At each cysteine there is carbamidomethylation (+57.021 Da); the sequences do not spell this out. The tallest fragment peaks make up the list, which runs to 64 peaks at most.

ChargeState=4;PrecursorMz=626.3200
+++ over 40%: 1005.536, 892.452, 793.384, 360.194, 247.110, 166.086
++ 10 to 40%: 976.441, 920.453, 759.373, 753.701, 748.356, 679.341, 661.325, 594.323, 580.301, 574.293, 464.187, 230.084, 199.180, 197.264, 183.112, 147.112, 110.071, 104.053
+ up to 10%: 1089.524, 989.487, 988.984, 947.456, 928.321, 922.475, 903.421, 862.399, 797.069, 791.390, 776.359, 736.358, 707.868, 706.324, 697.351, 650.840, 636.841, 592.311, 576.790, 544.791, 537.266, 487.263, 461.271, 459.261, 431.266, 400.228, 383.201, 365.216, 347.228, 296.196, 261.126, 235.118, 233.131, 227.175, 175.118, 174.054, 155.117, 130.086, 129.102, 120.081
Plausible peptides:
* LLGELHTLRDQHLNNSSSSPQR 90%
Modifications: none
Calculated monoisotopic mass: 2501.2735 Da
Precursor error: -9.0 ppm
Bond coverage: 14 of 21
Source protein: Pericentriolar material 1 protein (PCM1, Q15154)
Measured neutral mass: 2501.251 Da
Stretches of unproven order: G3-E4, T7-H12, P20-Q21
Marked peaks:
ion	m/z
a2	199.180
y20^3+	759.373
y9	976.441
H immonium	110.071
y6	661.325
y5	574.293
y7	748.356
y16^2+	920.453
y17^2+ isotope	989.487
y8	862.399
y3	400.228
y21^3+	797.069
b2	227.175
y4	487.263
y10	1089.524
y17^2+	988.984
y1	175.118
y18^3+	697.351
y3-NH3	383.201

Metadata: Sample organism: Homo sapiens. Recorded for this sample: strain: HEK293; material: cells; extract: total proteome; method: SILAC labelling; fraction: 14. Cleavage enzyme: trypsin. Precursors were fragmented using HCD.